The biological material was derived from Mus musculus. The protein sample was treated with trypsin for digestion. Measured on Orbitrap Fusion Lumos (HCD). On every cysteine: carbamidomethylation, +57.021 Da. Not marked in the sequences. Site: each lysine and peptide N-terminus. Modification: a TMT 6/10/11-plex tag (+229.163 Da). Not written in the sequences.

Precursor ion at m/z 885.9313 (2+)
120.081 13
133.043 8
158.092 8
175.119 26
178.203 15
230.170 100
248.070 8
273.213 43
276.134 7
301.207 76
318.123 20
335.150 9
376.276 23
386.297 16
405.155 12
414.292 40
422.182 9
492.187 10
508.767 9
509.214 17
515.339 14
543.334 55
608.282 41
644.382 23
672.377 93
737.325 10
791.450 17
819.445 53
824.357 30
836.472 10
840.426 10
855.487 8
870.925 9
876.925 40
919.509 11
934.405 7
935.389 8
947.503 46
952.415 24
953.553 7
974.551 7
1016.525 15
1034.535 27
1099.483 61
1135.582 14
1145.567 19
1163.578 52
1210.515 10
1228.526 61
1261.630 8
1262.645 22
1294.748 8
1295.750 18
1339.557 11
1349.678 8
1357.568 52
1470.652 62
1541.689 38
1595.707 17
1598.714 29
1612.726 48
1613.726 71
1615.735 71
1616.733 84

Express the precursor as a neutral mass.
Result 1769.848 Da; calc: (m/z − 1.00728) × 2.

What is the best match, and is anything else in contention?
ALEEFQSEVSSCR - 0.99

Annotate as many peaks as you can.
y1 (175.119) | y2 (335.150) | y3 (422.182) | y4 (509.214) | y5 (608.282) | y6 (737.325) | y7 (824.357) | y8 (952.415) | y9 (1099.483) | y10 (1228.526) | y11 (1357.568) | y12 (1470.652) | b1 (301.207) | b2 (414.292) | b3 (543.334) | b4 (672.377) | b5 (819.445) | b6 (947.503) | b7 (1034.535) | b8 (1163.578) | b9 (1262.645) | b10 (1349.678) | y1-NH3 (158.092) | y2-NH3 (318.123) | y3-NH3 (405.155) | y4-NH3 (492.187) | y8-H2O (934.405) | y8-NH3 (935.389) | y10-H2O (1210.515) | y11-H2O (1339.557) | b7-H2O (1016.525) | b8-H2O (1145.567) | a1 (273.213) | a2 (386.297) | a3 (515.339) | a4 (644.382) | a5 (791.450) | a6 (919.509) | a8 (1135.582) | parent-H2O²⁺ (876.925) | SC internal (248.070) | FQ internal (276.134) | immonium F (120.081) | immonium C(cam) (133.043) | cleaved tag (230.170)

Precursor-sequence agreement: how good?
The expected m/z is 885.9301, making the error +1.3 ppm.